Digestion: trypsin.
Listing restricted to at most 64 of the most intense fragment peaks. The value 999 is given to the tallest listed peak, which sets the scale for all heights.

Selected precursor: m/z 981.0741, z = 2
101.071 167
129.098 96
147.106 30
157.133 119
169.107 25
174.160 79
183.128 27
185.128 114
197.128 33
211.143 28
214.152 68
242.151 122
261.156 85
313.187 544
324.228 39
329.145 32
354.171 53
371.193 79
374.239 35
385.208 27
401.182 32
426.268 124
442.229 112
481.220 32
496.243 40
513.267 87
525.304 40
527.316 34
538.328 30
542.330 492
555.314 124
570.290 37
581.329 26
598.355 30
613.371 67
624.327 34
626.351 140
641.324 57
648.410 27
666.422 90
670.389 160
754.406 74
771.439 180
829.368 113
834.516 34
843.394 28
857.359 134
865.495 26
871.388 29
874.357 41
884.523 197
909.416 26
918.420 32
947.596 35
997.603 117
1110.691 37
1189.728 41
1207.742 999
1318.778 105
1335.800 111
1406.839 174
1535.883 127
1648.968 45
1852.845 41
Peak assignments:
m/z 101.07: immonium Q
m/z 157.13: a2
m/z 185.13: b2
m/z 211.14: int. PI
m/z 242.15: int. IQ
m/z 261.16: y2
m/z 313.19: b3
m/z 324.23: int. PII
m/z 329.15: int. EAQ
m/z 371.19: int. QIE
m/z 374.24: y3
m/z 426.27: b4
m/z 442.23: int. QIEA
m/z 525.30: y5-NH3
m/z 527.32: a5
m/z 542.33: y5
m/z 555.31: b5
m/z 598.36: a6
m/z 613.37: y6
m/z 626.35: b6
m/z 670.39: y7
m/z 754.41: b7
m/z 771.44: y8
m/z 884.52: y9
m/z 997.60: y10
m/z 1110.69: y11
m/z 1189.73: y12-H2O
m/z 1207.74: y12
m/z 1318.78: y13-NH3
m/z 1335.80: y13
m/z 1406.84: y14
m/z 1535.88: y15
m/z 1648.97: y16
Proposed sequence: AIQIEAQPIILTGAPAINK, 0.99
Formula: C89H153N23O26 | Calculated mass: 1960.1357 Da | Mass error: -1.1 ppm | Bond coverage: 15 of 18 | Observed mass: 1960.134 Da | Order not shown by the fragments: A1-I2, P15-A16, N18-K19